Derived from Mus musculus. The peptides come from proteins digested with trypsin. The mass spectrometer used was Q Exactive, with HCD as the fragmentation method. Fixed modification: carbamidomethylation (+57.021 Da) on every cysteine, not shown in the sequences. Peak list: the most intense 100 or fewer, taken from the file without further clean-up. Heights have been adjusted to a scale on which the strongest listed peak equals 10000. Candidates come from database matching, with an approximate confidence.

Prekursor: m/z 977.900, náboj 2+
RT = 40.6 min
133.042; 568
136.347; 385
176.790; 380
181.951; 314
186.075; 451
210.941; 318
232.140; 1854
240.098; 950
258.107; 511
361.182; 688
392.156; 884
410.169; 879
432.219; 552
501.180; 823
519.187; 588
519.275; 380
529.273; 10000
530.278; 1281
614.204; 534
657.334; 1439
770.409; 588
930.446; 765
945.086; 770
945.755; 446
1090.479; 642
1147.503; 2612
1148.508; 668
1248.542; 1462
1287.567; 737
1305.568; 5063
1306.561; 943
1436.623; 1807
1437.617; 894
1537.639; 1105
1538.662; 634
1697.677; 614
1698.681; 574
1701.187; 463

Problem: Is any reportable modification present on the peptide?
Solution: No, none to report.

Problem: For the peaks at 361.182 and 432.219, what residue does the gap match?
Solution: Between the peaks lies a gap of 71.037, matching alanine (A), for which the residue mass is 71.037.

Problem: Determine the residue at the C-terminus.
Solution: R, that is, arginine.

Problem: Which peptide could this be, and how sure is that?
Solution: EQCTMGTGCCLQPAEGR
Probability correct: 99%

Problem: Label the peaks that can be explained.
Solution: C(cam) immonium at 133.04; y2 at 232.14; b2-18 at 240.10; b2 at 258.11; y3 at 361.18; y4 at 432.22; b4-18 at 501.18; b4 at 519.19; y5 at 529.27; y5 isotope at 530.28; y6 at 657.33; y7 at 770.41; y8 at 930.45; y9 at 1090.48; y10 at 1147.50; y10 isotope at 1148.51; y11 at 1248.54; y12-18 at 1287.57; y12 at 1305.57; y12 isotope at 1306.56; y13 at 1436.62; y13 isotope at 1437.62; y14 at 1537.64; y15 at 1697.68; y15 isotope at 1698.68

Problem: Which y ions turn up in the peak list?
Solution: y2, y3, y4, y5, y6, y7, y8, y9, y10, y11, y12, y13, y14 and y15.

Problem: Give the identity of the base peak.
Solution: You are looking at y5 at m/z 529.273, which corresponds to the last 5 residues (PAEGR), charge 1+.